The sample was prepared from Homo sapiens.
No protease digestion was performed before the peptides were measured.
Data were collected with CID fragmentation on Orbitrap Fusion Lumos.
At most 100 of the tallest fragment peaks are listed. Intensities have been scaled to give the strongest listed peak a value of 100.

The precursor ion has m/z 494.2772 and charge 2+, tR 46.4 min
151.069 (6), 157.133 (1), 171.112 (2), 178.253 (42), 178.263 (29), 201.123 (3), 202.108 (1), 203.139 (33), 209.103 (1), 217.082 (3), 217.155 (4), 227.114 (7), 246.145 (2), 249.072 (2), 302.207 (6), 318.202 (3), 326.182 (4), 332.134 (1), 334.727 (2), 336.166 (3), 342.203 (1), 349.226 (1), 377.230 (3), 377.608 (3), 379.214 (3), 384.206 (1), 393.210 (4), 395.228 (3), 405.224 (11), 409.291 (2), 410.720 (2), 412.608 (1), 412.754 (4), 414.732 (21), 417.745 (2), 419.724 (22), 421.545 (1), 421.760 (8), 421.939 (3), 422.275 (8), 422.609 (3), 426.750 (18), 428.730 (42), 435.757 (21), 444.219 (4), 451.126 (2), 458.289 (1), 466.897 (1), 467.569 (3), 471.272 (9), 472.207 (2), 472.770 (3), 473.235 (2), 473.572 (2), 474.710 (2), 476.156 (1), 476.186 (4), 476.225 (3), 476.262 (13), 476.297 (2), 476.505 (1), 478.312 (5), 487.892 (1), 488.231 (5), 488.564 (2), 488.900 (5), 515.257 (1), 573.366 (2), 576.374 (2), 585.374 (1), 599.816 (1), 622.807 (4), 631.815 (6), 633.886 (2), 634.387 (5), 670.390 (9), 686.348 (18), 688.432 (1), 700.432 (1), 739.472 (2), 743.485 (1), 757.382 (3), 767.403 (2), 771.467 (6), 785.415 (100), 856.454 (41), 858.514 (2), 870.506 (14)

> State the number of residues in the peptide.
9 residues in total.

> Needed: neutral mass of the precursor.
986.540 Da, from (m/z − 1.00728) × 2.

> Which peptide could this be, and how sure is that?
SEARELVAL, high

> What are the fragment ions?
- internal VA, 171.112
- y2, 203.139
- b2, 217.082
- y3, 302.207
- internal ELV, 342.203
- y7-18^2, 377.230
- b7-18^2, 384.206
- b7^2, 393.210
- b8-18^2, 419.724
- b8^2, 428.730
- b4, 444.219
- b6, 686.348
- y6, 700.432
- b7-18, 767.403
- y7, 771.467
- b7, 785.415
- b8, 856.454

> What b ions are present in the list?
b2, b4, b6, b7 and b8.